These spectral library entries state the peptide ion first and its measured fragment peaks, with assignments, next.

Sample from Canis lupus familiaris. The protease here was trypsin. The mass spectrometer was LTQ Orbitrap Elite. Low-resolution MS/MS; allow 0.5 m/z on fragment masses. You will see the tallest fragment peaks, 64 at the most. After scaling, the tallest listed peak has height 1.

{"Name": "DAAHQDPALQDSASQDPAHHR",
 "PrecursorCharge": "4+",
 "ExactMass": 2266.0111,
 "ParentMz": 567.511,
 "mz": [309.5, 312.2, 360.2, 368.1, 389.9, 395.1, 403.7, 404.6, 430.7, 438.0, 444.4, 446.4, 450.3, 450.9, 452.1, 460.4, 461.2, 469.0, 474.3, 482.5, 488.1, 488.7, 510.0, 515.5, 524.4, 525.5, 544.1, 553.4, 554.3, 558.0, 602.2, 603.0, 611.0, 611.8, 617.0, 620.4, 625.4, 638.3, 639.4, 647.1, 657.8, 660.9, 662.2, 664.4, 666.3, 667.3, 675.0, 675.9, 688.6, 691.4, 694.6, 704.8, 713.9, 722.4, 731.6, 732.5, 735.4, 790.3, 806.4, 807.4, 808.3, 816.2, 919.5, 920.4],
 "int": [0.032, 0.023, 0.029, 0.054, 0.030, 0.029, 0.216, 0.034, 0.024, 0.030, 0.112, 0.107, 0.122, 0.077, 0.071, 0.431, 0.060, 0.053, 0.172, 0.099, 0.246, 0.044, 0.159, 0.034, 0.208, 0.057, 0.086, 0.392, 0.042, 0.022, 0.039, 0.022, 1.000, 0.078, 0.029, 0.030, 0.055, 0.035, 0.030, 0.034, 0.029, 0.044, 0.027, 0.027, 0.358, 0.028, 0.740, 0.139, 0.027, 0.031, 0.043, 0.025, 0.054, 0.041, 0.284, 0.042, 0.023, 0.022, 0.425, 0.218, 0.046, 0.024, 0.121, 0.088],
 "label": ["", "y(2)", "", "", "", "b(4)", "b(8)++", "", "", "", "", "", "y(12)+++", "", "", "b(9)++", "", "", "y(8)++", "", "y(13)+++", "", "y(9)++", "", "b(10)++", "", "y(15)+++ or y(10)-H2O++", "y(10)++", "", "", "", "", "y(11)++", "", "", "", "", "b(6)", "", "", "", "", "", "", "", "", "y(12)++", "", "", "", "", "", "", "", "y(13)++", "", "b(7)", "", "b(8)", "b(8) 13C", "", "", "b(9)", "b(9) 13C"]}
Match probability: 0.99

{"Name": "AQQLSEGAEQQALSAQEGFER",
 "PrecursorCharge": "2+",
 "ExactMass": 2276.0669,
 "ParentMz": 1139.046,
 "mz": [508.3, 637.3, 696.5, 748.3, 765.4, 785.3, 836.4, 837.4, 905.4, 914.4, 919.9, 923.4, 924.5, 1036.5, 1037.4, 1039.6, 1042.5, 1093.5, 1095.7, 1107.5, 1108.6, 1109.7, 1110.6, 1111.4, 1120.6, 1121.6, 1122.6, 1153.7, 1170.6, 1178.3, 1218.6, 1224.5, 1235.6, 1236.6, 1237.7, 1241.6, 1242.6, 1336.6, 1337.7, 1346.5, 1354.5, 1355.6, 1363.7, 1364.8, 1424.0, 1441.6, 1442.5, 1477.6, 1492.7, 1493.7, 1494.7, 1495.7, 1513.9, 1563.7, 1564.7, 1620.8, 1621.7, 1622.7, 1749.6, 1750.9, 1769.7, 1770.7, 1836.8, 1837.8],
 "int": [0.215, 0.233, 0.070, 0.070, 0.299, 0.079, 0.488, 0.074, 0.070, 0.146, 0.083, 1.000, 0.371, 0.443, 0.239, 0.092, 0.157, 0.067, 0.128, 0.379, 0.177, 0.069, 0.069, 0.106, 0.140, 0.354, 0.103, 0.068, 0.140, 0.070, 0.069, 0.087, 0.201, 0.109, 0.067, 0.130, 0.094, 0.096, 0.150, 0.103, 0.467, 0.258, 0.420, 0.098, 0.074, 0.122, 0.090, 0.075, 0.349, 0.068, 0.099, 0.131, 0.081, 0.100, 0.068, 0.200, 0.205, 0.131, 0.103, 0.142, 0.099, 0.097, 0.102, 0.111],
 "label": ["y(4)", "y(5)", "b(7)-H2O", "y(6)-NH3", "y(6)", "b(8)", "y(7)", "y(7) 13C", "y(8)-H2O", "b(9)", "", "y(8)", "y(8) 13C", "y(9)", "y(9) 13C", "y(19)++", "b(10)", "", "", "y(10)", "y(10) 13C", "", "", "", "", "", "", "b(11)-NH3", "b(11)", "", "y(11)-NH3", "b(12)-NH3", "y(11)", "y(11) 13C", "", "b(12)", "b(12) 13C", "b(13)-H2O", "b(13)-NH3", "y(12)-NH3", "b(13)", "b(13) 13C", "y(12)", "y(12) 13C", "", "b(14)", "b(14) 13C", "", "y(13)", "y(13) 13C", "b(15)-H2O", "b(15)-NH3", "", "y(14)", "y(14) 13C", "y(15)", "y(15) 13C", "", "", "", "b(17)", "b(17) 13C", "y(17)", "y(17) 13C"]}
Match probability: 0.99

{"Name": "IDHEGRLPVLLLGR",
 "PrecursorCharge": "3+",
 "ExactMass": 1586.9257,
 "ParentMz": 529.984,
 "mz": [345.3, 366.2, 398.4, 401.2, 402.4, 411.2, 430.3, 431.3, 432.4, 444.0, 444.9, 448.0, 449.1, 454.0, 458.2, 459.3, 461.2, 468.4, 476.0, 486.3, 489.1, 490.0, 492.4, 493.3, 494.5, 495.4, 496.3, 500.2, 501.5, 503.8, 509.4, 511.2, 512.1, 513.3, 518.0, 520.7, 521.6, 524.2, 538.9, 542.4, 547.5, 556.7, 565.8, 571.3, 601.2, 603.1, 612.0, 613.3, 619.8, 622.5, 624.4, 627.3, 652.0, 664.8, 670.4, 672.7, 680.3, 681.0, 693.9, 732.6, 737.9, 738.6, 767.3, 821.4],
 "int": [0.096, 0.050, 0.042, 0.080, 0.067, 0.038, 0.038, 0.037, 0.042, 0.049, 0.033, 0.034, 0.048, 1.000, 0.119, 0.044, 0.033, 0.046, 0.033, 0.160, 0.090, 0.040, 0.207, 0.040, 0.036, 0.089, 0.032, 0.076, 0.083, 0.110, 0.066, 0.042, 0.062, 0.054, 0.112, 0.181, 0.045, 0.032, 0.047, 0.036, 0.263, 0.032, 0.112, 0.108, 0.032, 0.062, 0.253, 0.042, 0.143, 0.040, 0.038, 0.056, 0.264, 0.035, 0.067, 0.041, 0.118, 0.107, 0.044, 0.063, 0.063, 0.044, 0.044, 0.060],
 "label": ["y(3)", "b(3)", "", "", "", "", "", "", "", "", "", "", "", "y(12)+++", "y(4)", "y(4) 13C", "", "", "", "", "", "", "y(13)+++", "", "", "", "", "", "", "", "", "", "", "", "", "", "", "", "", "", "y(10)++", "", "b(10)++", "y(5)", "", "", "y(11)++", "", "", "", "", "", "", "", "y(6)", "", "y(12)++", "", "", "", "", "", "", "b(7)"]}
Match probability: 0.99

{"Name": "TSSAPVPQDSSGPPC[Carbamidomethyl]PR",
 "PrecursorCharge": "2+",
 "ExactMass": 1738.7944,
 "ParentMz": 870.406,
 "mz": [298.2, 489.2, 507.3, 510.3, 515.4, 525.3, 543.3, 544.9, 599.4, 618.4, 626.4, 667.4, 670.2, 683.4, 684.3, 685.5, 695.5, 697.4, 732.8, 733.4, 738.5, 741.6, 747.4, 750.4, 754.8, 770.4, 771.4, 776.6, 783.5, 790.2, 796.1, 797.5, 798.4, 806.3, 810.2, 826.5, 827.3, 841.8, 842.7, 851.4, 852.5, 853.5, 855.4, 857.4, 858.5, 860.6, 861.5, 862.1, 972.5, 1012.7, 1019.5, 1041.4, 1042.6, 1090.6, 1104.6, 1114.6, 1179.9, 1197.6, 1198.5, 1222.7, 1297.8, 1393.7, 1394.7, 1468.7],
 "int": [0.025, 0.020, 0.022, 0.024, 0.039, 0.133, 0.126, 0.022, 0.175, 0.033, 0.139, 0.074, 0.021, 0.059, 0.023, 0.027, 0.024, 0.356, 0.084, 0.060, 0.028, 0.038, 0.044, 0.024, 0.026, 0.031, 0.026, 0.023, 0.021, 0.023, 0.037, 0.028, 0.023, 0.025, 0.028, 0.024, 0.022, 0.038, 0.021, 0.049, 0.252, 0.076, 0.028, 0.040, 0.034, 0.045, 0.025, 0.055, 0.049, 0.025, 0.023, 0.021, 0.037, 0.021, 0.027, 0.038, 0.030, 1.000, 0.245, 0.021, 0.022, 0.120, 0.075, 0.035],
 "label": ["", "", "", "", "a(6)", "b(6)-H2O", "b(6)", "", "y(11)++", "", "y(5)", "", "", "y(6)", "y(6) 13C", "", "", "y(13)++", "y(14)++", "", "", "", "", "b(8)-H2O", "", "y(7)", "", "y(15)++", "", "", "", "", "", "", "", "", "", "", "", "", "", "", "a(9)", "y(8)", "", "", "", "", "y(9)", "", "", "", "", "", "", "b(12)", "", "y(11)", "y(11) 13C", "", "", "y(13)", "y(13) 13C", "b(15)"]}
Match probability: 0.99

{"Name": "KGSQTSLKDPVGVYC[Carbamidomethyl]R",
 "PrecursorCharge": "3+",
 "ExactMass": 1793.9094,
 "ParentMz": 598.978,
 "mz": [312.2, 324.1, 353.3, 391.0, 407.1, 408.2, 412.1, 425.8, 426.7, 433.1, 437.1, 440.4, 464.6, 465.3, 473.4, 474.3, 483.3, 497.5, 498.2, 499.3, 506.4, 522.3, 542.2, 545.6, 546.7, 547.6, 553.9, 557.4, 559.9, 562.2, 566.6, 571.5, 572.7, 581.6, 589.7, 590.4, 633.3, 654.3, 655.4, 656.4, 702.5, 703.4, 753.4, 754.5, 761.5, 762.3, 776.9, 788.2, 817.5, 825.4, 830.7, 834.1, 850.5, 851.5, 852.5, 874.6, 927.5, 928.4, 938.8, 945.6, 946.8, 947.6, 965.4, 1002.6],
 "int": [0.086, 0.121, 0.084, 0.099, 0.088, 0.082, 0.090, 0.596, 0.080, 0.124, 0.117, 0.095, 0.334, 0.141, 0.813, 0.172, 0.213, 0.106, 0.234, 0.120, 0.135, 0.106, 0.134, 0.082, 0.103, 0.083, 0.143, 0.265, 0.142, 0.110, 0.100, 0.488, 0.193, 0.288, 0.101, 0.097, 0.160, 1.000, 0.314, 0.086, 0.329, 0.131, 0.205, 0.111, 0.399, 0.130, 0.128, 0.101, 0.120, 0.109, 0.163, 0.516, 0.789, 0.188, 0.095, 0.163, 0.100, 0.076, 0.086, 0.324, 0.144, 0.102, 0.244, 0.198],
 "label": ["", "", "", "", "", "", "", "y(7)++", "", "", "", "", "", "", "b(9)++", "", "y(8)++", "", "y(3)", "", "", "", "", "", "", "", "", "", "", "", "", "b(11)++", "", "", "", "", "", "y(5)", "y(5) 13C", "", "b(7)", "b(7) 13C", "y(6)", "y(6) 13C", "", "", "", "", "", "", "", "y(15)++", "y(7)", "y(7) 13C", "", "", "b(9)-H2O", "b(9)-H2O 13C", "", "b(9)", "", "", "y(8)", ""]}
Match probability: 0.99